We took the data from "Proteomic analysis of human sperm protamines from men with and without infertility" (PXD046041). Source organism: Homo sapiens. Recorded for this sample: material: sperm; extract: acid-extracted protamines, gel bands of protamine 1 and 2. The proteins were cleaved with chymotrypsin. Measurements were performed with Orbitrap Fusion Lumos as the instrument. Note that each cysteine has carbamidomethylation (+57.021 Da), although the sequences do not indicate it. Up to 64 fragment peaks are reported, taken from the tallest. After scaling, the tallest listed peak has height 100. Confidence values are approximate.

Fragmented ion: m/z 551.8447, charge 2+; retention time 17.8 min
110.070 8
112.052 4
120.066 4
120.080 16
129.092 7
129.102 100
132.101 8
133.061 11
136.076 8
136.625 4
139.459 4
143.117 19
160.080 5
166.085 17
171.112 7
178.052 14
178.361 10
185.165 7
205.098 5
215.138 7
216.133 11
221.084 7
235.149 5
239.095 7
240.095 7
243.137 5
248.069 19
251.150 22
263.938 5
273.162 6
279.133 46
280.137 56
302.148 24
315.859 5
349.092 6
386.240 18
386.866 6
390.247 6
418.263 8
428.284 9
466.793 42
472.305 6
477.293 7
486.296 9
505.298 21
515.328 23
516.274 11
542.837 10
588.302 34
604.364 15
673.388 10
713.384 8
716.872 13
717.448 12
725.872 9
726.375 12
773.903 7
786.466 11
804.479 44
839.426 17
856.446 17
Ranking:
#1 GLKSLVSKGTL - 0.75
#2 GIKSLVSKGTL - 0.25
Mass alone cannot separate the I and L versions.
Precursor neutral mass: 1101.675 Da
Explained peaks under the best match: 132.10 y1, 418.26 y4, 505.30 y5, 604.36 y6, 717.45 y7, 804.48 y8, 466.79 y9 2+, 171.11 b2, 386.24 b4, 486.30 b10 2+, 215.14 y2-H2O, 786.47 y8-H2O, 477.29 b10-H2O 2+, 143.12 a2, 542.84 prec-H2O 2+, 428.28 internal KSLV